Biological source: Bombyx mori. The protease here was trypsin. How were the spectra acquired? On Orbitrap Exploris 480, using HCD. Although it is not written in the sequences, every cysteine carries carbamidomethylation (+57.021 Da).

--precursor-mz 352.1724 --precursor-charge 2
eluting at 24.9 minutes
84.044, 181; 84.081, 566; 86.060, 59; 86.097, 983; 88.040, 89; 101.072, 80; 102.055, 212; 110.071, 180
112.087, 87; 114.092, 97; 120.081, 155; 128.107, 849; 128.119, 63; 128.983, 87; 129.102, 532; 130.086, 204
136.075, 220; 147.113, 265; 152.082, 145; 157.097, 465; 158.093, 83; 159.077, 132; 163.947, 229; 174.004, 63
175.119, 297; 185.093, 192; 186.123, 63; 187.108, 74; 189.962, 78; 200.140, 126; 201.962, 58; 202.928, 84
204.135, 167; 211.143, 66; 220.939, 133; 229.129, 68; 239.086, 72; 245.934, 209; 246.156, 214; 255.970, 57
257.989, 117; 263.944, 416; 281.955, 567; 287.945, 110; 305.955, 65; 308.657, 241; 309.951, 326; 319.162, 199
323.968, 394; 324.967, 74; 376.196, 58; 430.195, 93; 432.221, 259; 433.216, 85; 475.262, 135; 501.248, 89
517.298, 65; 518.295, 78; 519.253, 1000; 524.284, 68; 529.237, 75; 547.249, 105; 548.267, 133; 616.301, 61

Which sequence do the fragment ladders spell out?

The precursor is at m/z 352.1724, its charge is 2+, and its neutral mass is 702.330 Da.

y ladder (C-terminus first), start = water + proton (19.018):
y1 175.119: +156.101 = R
y2 246.156: +71.037 = A
y(n) 432.221: +186.065 = a mass that would fit W, or A + D, or E + G
y(n) 519.253: +87.032 = S
y(n) 616.301: +97.048 = P
MH+ - last y ion: 87.04 = S

These steps get as far as SPS[186.065 Da]AR, leaving the gaps open.

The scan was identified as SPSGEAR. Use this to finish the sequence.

GE accounts for the 186.065 gap (calc. 186.064).
Its calculated mass is 702.330 Da, and the precursor gives 702.330.

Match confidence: 98%
Peak annotations:
mz,ion
84.044,immonium E-H2O
102.055,immonium E
112.087,immonium R-NH3
157.097,a2+
158.093,y1-NH3+
175.119,y1+
185.093,b2+
229.129,y2-NH3+
246.156,y2+
308.657,y6++
432.221,y4+
501.248,y5-H2O+
519.253,y5+
616.301,y6+